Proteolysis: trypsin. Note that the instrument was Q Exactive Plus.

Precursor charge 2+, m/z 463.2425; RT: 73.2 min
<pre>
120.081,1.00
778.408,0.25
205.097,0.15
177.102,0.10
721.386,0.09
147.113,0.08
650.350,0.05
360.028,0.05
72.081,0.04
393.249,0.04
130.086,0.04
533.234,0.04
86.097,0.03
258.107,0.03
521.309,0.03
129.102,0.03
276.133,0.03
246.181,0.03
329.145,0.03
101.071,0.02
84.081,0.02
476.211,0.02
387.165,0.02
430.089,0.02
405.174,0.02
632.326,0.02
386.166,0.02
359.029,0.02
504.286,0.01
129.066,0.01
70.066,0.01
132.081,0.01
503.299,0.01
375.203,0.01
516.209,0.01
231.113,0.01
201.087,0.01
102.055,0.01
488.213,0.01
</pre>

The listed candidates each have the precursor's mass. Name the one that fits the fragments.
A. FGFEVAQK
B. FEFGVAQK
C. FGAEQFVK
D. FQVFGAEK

C (FGAEQFVK). Matched b and y ions by option: 4 for A, 2 for B, 11 for C and 5 for D.

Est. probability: 0.99
Fragment annotation:
y1 +K 147.11
y2 +V 246.18
y3 +F 393.25
y4 +Q 521.31
y5 +E 650.35
y6 +A 721.39
y7 +G 778.41
b2 +FG 205.10
b3 +A 276.13
b4 +E 405.17
b5 +Q 533.23
y1-H2O 129.10
y1-NH3 130.09
y4-H2O 503.30
y4-NH3 504.29
b4-H2O 387.17
b5-NH3 516.21
a2 177.10
int GA 129.07
int AE 201.09
int EQ 258.11
int AEQ 329.15
int QFV 375.20
int GAEQ 386.17
int AEQF 476.21
immonium V 72.08
immonium K-NH3 84.08
immonium Q 101.07
immonium E 102.06
immonium F 120.08